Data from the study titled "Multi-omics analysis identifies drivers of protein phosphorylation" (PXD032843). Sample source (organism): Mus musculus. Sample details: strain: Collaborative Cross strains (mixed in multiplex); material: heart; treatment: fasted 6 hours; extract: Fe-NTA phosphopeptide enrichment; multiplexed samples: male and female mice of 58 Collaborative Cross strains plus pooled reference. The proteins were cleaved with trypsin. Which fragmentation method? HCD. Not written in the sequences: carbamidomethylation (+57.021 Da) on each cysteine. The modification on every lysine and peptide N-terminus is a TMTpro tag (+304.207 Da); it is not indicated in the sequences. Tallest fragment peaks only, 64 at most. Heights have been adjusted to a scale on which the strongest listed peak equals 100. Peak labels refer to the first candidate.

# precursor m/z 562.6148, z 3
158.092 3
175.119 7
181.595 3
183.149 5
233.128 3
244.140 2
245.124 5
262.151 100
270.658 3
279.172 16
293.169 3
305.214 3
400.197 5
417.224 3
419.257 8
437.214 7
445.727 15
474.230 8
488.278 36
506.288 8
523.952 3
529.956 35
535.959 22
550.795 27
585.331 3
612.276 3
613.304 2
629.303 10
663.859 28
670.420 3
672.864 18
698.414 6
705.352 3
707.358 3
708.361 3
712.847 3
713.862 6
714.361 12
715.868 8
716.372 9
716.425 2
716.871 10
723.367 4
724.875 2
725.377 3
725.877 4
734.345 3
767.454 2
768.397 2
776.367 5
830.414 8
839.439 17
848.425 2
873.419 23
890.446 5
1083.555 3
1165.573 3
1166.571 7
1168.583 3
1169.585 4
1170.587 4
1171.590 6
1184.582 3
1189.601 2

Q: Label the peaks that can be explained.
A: y1 +R 175.119 | y2 +S 262.151 | y4 +PD 474.230 | y7 +PYR 890.446 | y7++ 445.727 | y9++ +PL 550.795 | b1 +N 419.257 | b9++ 712.847 | y1-NH3 158.092 | y2-H2O 244.140 | y2-NH3 245.124 | y5-NH3 613.304 | y6-NH3 776.367 | y7-NH3 873.419 | y7-NH3++ 437.214 | y9-NH3 1083.555 | b2-H3PO4 488.278 | b3-H3PO4 585.331 | b4-H3PO4 698.414 | b9-H3PO4++ 663.859 | precursor-H3PO4+++ 529.956 | int PYR 417.224 | int PYRPD 629.303 | whole tag 305.214

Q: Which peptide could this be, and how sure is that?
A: NS[Phospho]PLPYRPDSR
Probability: 99%
Also possible: n/a

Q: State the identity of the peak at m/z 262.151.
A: m/z 262.151: y2, the last 2 residues (SR), charge 1+.

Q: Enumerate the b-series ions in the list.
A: b1 and b9.

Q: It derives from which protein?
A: Actin-binding LIM protein 1 (Ablim1, Q8K4G5), residues 573 to 583.